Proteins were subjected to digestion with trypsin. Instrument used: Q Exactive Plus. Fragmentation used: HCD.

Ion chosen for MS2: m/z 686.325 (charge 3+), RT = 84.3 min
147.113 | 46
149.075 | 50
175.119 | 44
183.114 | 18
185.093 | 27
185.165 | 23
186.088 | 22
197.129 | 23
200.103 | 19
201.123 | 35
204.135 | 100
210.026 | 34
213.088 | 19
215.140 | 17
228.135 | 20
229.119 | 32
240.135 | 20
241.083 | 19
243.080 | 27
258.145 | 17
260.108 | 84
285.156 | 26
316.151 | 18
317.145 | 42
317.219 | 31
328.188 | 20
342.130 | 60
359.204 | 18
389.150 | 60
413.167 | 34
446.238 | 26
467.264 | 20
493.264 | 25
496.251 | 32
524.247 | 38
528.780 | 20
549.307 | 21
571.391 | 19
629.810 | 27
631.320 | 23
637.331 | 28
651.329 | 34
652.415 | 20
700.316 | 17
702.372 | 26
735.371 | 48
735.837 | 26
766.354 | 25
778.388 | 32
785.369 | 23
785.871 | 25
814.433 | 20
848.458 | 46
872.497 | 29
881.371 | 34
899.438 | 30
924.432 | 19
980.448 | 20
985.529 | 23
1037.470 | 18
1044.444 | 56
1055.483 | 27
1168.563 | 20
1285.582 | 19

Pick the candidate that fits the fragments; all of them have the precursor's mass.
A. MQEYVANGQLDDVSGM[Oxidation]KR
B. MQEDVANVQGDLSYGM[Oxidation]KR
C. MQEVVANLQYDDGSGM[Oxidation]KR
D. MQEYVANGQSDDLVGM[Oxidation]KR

Select C (MQEVVANLQYDDGSGM[Oxidation]KR).

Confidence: high, 99%
Annotation: 175.119: y1, 243.080: b2-NH3, 260.108: b2, 285.156: int VAN, 328.188: int EVV, 389.150: b3, 651.329: y6, 700.316: y12^2+, 735.837: y13^2+, 766.354: y7, 785.369: y14^2+, 785.871: y14^2+ isotope, 881.371: y8, 899.438: y16^2+, 980.448: y9-CH4SO, 1044.444: y9, 1285.582: y11